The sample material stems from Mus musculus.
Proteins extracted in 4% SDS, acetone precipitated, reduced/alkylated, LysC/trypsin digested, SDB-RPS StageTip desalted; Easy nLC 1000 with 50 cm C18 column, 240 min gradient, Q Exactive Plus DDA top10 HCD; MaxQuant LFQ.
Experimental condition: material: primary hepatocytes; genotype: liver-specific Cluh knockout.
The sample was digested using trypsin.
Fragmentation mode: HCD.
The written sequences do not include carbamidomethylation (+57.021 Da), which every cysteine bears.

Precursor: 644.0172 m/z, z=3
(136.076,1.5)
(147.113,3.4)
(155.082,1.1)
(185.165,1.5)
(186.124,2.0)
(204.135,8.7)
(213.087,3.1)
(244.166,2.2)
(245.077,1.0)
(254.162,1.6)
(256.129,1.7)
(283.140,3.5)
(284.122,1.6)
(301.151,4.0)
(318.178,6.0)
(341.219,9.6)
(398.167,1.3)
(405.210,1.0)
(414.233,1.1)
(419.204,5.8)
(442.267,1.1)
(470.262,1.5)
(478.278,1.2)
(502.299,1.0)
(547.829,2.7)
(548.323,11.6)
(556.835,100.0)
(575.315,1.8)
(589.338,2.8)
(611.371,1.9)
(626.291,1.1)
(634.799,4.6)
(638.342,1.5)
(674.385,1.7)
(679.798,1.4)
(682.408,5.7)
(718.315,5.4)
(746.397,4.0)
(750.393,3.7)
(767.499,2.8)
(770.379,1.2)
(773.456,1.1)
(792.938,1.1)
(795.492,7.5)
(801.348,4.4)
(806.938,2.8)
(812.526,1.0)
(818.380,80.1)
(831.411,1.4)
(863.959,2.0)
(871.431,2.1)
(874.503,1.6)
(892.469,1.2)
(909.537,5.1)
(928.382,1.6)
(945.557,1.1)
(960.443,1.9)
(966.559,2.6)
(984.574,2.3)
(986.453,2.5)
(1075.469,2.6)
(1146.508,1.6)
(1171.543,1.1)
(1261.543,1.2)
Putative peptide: RFDGVQDPRILMAINGK
Confidence in the match: 0.90
Molecular formula: C84H140N26O24S; Monoisotopic mass: 1929.0255 Da; Precursor error: +2.2 ppm; Explained intensity: 72%; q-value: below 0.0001; Protein: Membrane-associated progesterone receptor component 1 (Pgrmc1, O55022); Observed mass: 1929.030 Da; Order not fixed by the main ion series: R1-D3, G4-D7, P8-M12
What each peak is:
y1: 147.113
y2-H2O: 186.124
y2: 204.135
internal DP: 213.087
internal PR: 254.162
y3-NH3: 301.151
y3: 318.178
y4-NH3: 414.233
b3: 419.204
y5: 502.299
y10-NH3^2: 548.323
y10^2: 556.835
internal PRILM: 611.371
precursor-NH3^3: 638.342
internal PRILMA: 682.408
b13^2: 750.393
b7-NH3: 801.348
b14^2: 806.938
b7: 818.380
b15^2: 863.959
b16^2: 892.469